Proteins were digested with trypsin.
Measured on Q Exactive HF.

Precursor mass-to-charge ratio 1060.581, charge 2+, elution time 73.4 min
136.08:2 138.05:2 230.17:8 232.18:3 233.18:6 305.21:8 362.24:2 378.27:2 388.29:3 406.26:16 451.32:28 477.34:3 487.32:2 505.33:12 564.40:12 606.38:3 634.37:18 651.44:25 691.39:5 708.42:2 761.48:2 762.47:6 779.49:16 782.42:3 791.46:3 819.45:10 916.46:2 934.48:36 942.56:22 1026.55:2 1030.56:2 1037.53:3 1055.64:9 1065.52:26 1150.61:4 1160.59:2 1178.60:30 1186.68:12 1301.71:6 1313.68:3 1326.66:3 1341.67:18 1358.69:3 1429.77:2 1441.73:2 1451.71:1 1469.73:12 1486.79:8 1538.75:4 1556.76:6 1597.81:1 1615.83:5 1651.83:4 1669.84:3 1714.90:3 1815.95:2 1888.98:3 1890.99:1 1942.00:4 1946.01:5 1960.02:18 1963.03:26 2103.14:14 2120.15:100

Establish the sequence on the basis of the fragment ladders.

Charge 2+ and m/z 1060.581 put the neutral mass of the precursor at 2119.147 Da.

Starting from water plus a proton (19.018), the y series reads from the C-terminus:
y1 451.32: +432.30 = K(+304.21)
y2 564.40: +113.08 = L/I
y3 651.44: +87.04 = S
y4 779.49: +128.05 = Q
y5 942.56: +163.07 = Y
y6 1055.64: +113.08 = L/I
y7 1186.68: +131.04 = M
y8 1301.71: +115.03 = D
y9 1429.77: +128.06 = Q
y10 1486.79: +57.02 = G
y11 1615.83: +129.04 = E
y12 1714.90: +99.07 = V
End of the y ladder to MH+: 405.25 = T with the terminal +304.21

The b series goes from the N-terminus, and its starting value is a proton (1.007):
b1 406.26: +405.25 = T with the terminal +304.21
b2 505.33: +99.07 = V
b3 634.37: +129.04 = E
b4 691.39: +57.02 = G
b5 819.45: +128.06 = Q
b6 934.48: +115.03 = D
b7 1065.52: +131.04 = M
b8 1178.60: +113.08 = L/I
b9 1341.67: +163.07 = Y
b10 1469.73: +128.06 = Q
b11 1556.76: +87.03 = S
b12 1669.84: +113.08 = L/I
Last b ion to MH+ minus water: 432.30 = K(+304.21)

The matched peptide reads (+304.21)-TVEGQDMLYQSLK(+304.21) and has a calculated mass of 2119.148 Da. Caveat: nothing in these steps tells L from I.

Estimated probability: 99%
Fragment assignments: y1 at 451.32 | y2 at 564.40 | y3 at 651.44 | y4 at 779.49 | y5 at 942.56 | y6 at 1055.64 | y7 at 1186.68 | y8 at 1301.71 | y9 at 1429.77 | y10 at 1486.79 | y11 at 1615.83 | y12 at 1714.90 | b1 at 406.26 | b2 at 505.33 | b3 at 634.37 | b4 at 691.39 | b5 at 819.45 | b6 at 934.48 | b7 at 1065.52 | b8 at 1178.60 | b9 at 1341.67 | b10 at 1469.73 | b11 at 1556.76 | b12 at 1669.84 | y4-H2O at 761.48 | y4-NH3 at 762.47 | y11-H2O at 1597.81 | b2-H2O at 487.32 | b6-H2O at 916.46 | b8-H2O at 1160.59 | b10-H2O at 1451.71 | b11-H2O at 1538.75 | b12-H2O at 1651.83 | a1 at 378.27 | a2 at 477.34 | a3 at 606.38 | a5 at 791.46 | a7 at 1037.53 | a8 at 1150.61 | a9 at 1313.68 | a10 at 1441.73 | parent at 2120.15 | Y immonium at 136.08 | intact tag at 305.21